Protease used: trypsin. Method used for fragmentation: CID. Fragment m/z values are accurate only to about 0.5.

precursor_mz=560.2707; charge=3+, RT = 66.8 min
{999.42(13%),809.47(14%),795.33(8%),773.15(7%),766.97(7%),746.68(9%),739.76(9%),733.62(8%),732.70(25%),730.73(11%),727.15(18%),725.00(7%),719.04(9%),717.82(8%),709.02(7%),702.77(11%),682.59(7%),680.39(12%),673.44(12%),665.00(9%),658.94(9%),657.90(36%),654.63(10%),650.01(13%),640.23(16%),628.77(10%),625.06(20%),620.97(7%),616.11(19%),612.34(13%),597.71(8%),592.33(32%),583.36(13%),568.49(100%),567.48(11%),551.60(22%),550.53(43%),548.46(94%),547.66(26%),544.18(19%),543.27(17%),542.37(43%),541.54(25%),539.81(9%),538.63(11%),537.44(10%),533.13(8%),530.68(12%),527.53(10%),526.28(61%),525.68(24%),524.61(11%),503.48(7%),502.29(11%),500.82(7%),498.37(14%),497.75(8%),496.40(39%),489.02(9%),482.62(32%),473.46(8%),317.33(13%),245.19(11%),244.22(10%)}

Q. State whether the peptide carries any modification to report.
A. No.

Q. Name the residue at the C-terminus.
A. Lysine, symbol K.

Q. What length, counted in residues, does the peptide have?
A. Number of residues: 15.

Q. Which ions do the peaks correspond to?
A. 496.40 = y3+ +YWK, 567.48 = y4+ +A, 680.39 = y5+ +L, 809.47 = y6+ +E, 568.49 = y10++, 625.06 = y11++ +I, 682.59 = y12++ +D, 739.76 = y13++ +D, 544.18 = b5+, 999.42 = b10+, 592.33 = b12++ +LA, 526.28 = b5-H2O+, 665.00 = b13-H2O++, 583.36 = b6-H2O+ or b12-H2O++

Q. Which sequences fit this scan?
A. {"EADDIGPTAELAYWK": 0.99}

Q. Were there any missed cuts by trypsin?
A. None.

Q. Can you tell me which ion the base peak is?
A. m/z: 568.49 | Ion: y10++ | Description: the last 10 residues (GPTAELAYWK), charge 2+

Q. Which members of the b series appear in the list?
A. b5, b10 and b12.

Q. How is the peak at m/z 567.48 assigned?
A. m/z 567.48, ion y4+, the last 4 residues (AYWK), charge 1+.